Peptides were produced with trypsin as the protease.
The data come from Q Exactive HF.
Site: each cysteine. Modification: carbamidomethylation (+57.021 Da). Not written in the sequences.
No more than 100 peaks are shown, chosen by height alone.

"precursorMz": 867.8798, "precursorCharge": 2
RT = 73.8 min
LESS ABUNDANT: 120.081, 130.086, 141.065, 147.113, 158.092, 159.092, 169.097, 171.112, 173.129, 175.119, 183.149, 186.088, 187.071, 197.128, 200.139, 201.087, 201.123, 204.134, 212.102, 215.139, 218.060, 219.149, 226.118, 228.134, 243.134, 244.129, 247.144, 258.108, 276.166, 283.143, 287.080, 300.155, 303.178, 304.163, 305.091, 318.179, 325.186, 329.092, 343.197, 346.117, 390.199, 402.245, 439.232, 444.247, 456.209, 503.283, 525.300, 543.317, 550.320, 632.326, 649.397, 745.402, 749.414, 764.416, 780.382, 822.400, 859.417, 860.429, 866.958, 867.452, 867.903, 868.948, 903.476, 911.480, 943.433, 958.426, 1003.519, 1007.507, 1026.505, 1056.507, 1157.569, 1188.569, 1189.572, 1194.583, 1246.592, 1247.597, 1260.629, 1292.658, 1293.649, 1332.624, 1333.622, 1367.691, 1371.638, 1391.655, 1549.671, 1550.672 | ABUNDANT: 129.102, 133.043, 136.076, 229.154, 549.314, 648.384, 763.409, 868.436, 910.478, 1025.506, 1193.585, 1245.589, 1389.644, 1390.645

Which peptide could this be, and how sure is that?
NACGSGYDFDVFVQR
Certainty: very high, 99%

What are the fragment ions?
175.119 y(1)+; 303.178 y(2)+; 402.245 y(3)+; 549.314 y(4)+; 648.384 y(5)+; 763.409 y(6)+; 910.478 y(7)+; 1025.506 y(8)+; 1188.569 y(9)+; 1245.589 y(10)+; 1332.624 y(11)+; 1389.644 y(12)+; 1549.671 y(13)+; 186.088 b(2)+; 346.117 b(3)+; 745.402 y(6)-H2O+; 1371.638 y(12)-H2O+; 329.092 b(3)-NH3+; 158.092 a(2)+; 200.139 VQ-CO internal; 218.060 CG internal; 219.149 VF-CO internal; 228.134 VQ internal; 247.144 VF internal; 287.080 CGS-H2O internal; 305.091 CGS internal; 120.081 imm F; 133.043 imm C(cam); 136.076 imm Y; 550.320 y(4)+ iso1; 764.416 y(6)+ iso1; 911.480 y(7)+ iso1; 1026.505 y(8)+ iso1; 1189.572 y(9)+ iso1; 1246.592 y(10)+ iso1; 1247.597 y(10)+ iso2; 1333.622 y(11)+ iso1; 1390.645 y(12)+ iso1; 1391.655 y(12)+ iso2; 1550.672 y(13)+ iso1